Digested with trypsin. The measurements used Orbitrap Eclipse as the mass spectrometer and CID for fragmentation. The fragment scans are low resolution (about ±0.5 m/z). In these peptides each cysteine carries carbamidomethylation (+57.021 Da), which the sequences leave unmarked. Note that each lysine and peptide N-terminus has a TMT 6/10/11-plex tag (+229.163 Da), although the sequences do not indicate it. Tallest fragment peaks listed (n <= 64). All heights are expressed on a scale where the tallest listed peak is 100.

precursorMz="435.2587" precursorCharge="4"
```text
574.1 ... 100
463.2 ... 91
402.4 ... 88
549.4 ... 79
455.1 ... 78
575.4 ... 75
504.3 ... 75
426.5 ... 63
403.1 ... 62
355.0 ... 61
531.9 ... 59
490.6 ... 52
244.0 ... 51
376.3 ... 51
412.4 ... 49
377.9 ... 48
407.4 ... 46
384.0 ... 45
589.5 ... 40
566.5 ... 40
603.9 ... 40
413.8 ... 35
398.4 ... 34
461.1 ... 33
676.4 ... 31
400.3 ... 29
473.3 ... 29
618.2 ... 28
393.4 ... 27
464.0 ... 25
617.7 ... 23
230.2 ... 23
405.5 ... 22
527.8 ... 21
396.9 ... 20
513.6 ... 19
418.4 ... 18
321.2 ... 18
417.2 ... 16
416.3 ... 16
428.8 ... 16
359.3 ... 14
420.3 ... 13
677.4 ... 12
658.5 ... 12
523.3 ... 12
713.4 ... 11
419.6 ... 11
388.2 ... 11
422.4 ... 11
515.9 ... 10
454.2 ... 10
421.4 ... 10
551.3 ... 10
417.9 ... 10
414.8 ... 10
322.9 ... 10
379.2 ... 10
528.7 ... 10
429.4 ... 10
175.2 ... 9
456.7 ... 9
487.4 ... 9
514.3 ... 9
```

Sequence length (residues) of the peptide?
The peptide has 11 residues.

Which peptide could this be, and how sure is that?
1) IFVSHVNAHQK - 99%

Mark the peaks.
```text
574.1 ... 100 [?]
463.2 ... 91 [y6^2+]
402.4 ... 88 [?]
549.4 ... 79 [b8^2+]
455.1 ... 78 [?]
575.4 ... 75 [y8^2+]
504.3 ... 75 [y2]
426.5 ... 63 [?]
403.1 ... 62 [?]
355.0 ... 61 [?]
531.9 ... 59 [y7^2+]
490.6 ... 52 [?]
244.0 ... 51 [?]
376.3 ... 51 [y1]
412.4 ... 49 [?]
377.9 ... 48 [?]
407.4 ... 46 [b5^2+]
384.0 ... 45 [?]
589.5 ... 40 [b3]
566.5 ... 40 [?]
603.9 ... 40 [?]
413.8 ... 35 [y5^2+]
398.4 ... 34 [?]
461.1 ... 33 [?]
676.4 ... 31 [b4]
400.3 ... 29 [?]
473.3 ... 29 [?]
618.2 ... 28 [?]
393.4 ... 27 [?]
464.0 ... 25 [?]
617.7 ... 23 [?]
230.2 ... 23 [?]
405.5 ... 22 [?]
527.8 ... 21 [?]
396.9 ... 20 [?]
513.6 ... 19 [?]
418.4 ... 18 [?]
321.2 ... 18 [?]
417.2 ... 16 [?]
416.3 ... 16 [?]
428.8 ... 16 [?]
359.3 ... 14 [y1-NH3]
420.3 ... 13 [?]
677.4 ... 12 [b4 iso1]
658.5 ... 12 [?]
523.3 ... 12 [?]
713.4 ... 11 [?]
419.6 ... 11 [?]
388.2 ... 11 [?]
422.4 ... 11 [?]
515.9 ... 10 [?]
454.2 ... 10 [?]
421.4 ... 10 [?]
551.3 ... 10 [?]
417.9 ... 10 [?]
414.8 ... 10 [?]
322.9 ... 10 [?]
379.2 ... 10 [?]
528.7 ... 10 [?]
429.4 ... 10 [?]
175.2 ... 9 [?]
456.7 ... 9 [b6^2+]
487.4 ... 9 [?]
514.3 ... 9 [b7^2+]
```

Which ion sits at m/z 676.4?
mz=676.4; ion=b4; description=the first 4 residues (IFVS), charge 1+

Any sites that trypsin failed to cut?
It has none.

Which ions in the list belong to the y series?
y1, y2, y5, y6, y7 and y8.

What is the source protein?
Pro-Pol-dUTPase polyprotein (pro-pol-dUTPase, V9H0W7), residues 728 to 738 (not unique: other genes encoding it, 1).